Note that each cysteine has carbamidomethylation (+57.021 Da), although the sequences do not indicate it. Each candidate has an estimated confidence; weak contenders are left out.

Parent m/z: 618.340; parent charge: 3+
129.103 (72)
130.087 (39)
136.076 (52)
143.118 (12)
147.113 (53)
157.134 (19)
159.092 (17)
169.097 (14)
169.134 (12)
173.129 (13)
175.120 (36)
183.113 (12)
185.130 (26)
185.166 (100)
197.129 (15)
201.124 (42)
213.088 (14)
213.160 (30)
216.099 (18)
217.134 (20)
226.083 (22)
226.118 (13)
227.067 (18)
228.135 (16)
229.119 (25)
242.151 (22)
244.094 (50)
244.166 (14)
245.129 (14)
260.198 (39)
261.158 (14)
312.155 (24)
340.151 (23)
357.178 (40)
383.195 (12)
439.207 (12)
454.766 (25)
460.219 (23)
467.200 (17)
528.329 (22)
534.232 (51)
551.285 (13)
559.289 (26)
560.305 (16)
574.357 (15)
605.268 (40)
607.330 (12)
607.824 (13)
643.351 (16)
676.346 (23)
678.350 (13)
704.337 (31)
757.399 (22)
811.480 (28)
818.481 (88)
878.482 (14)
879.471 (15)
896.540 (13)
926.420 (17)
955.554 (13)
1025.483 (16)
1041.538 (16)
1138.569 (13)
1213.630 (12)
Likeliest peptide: VLQDIASGNHPFSQVLK [99%]
Modifications: none
Molecular formula: C83H133N23O25
Bonds covered: 7 of 16
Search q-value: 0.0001
Source protein: NADH-ubiquinone oxidoreductase 75 kDa subunit, mitochondrial (NDUFS1, H0V5Q8)
Position in protein: 452-468
Organism: Cavia porcellus
Precursor neutral mass: 1851.998 Da
Peaks accounted for: {"185.166": "a2", "818.481": "y7", "129.103": "y1-18", "147.113": "y1", "357.178": "LQD internal", "260.198": "y2", "130.087": "y1-17", "213.160": "b2", "559.289": "PFSQV internal", "460.219": "PFSQ internal", "216.099": "ASG internal", "574.357": "y5", "244.166": "y4^2", "1213.630": "y11"}

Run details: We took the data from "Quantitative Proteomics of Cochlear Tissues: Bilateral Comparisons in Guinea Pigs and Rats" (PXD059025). Species listed for the study: Rattus norvegicus and Cavia porcellus. Protease for the digest: trypsin. The peptide ions were fragmented by HCD; the mass spectrometer was Q Exactive.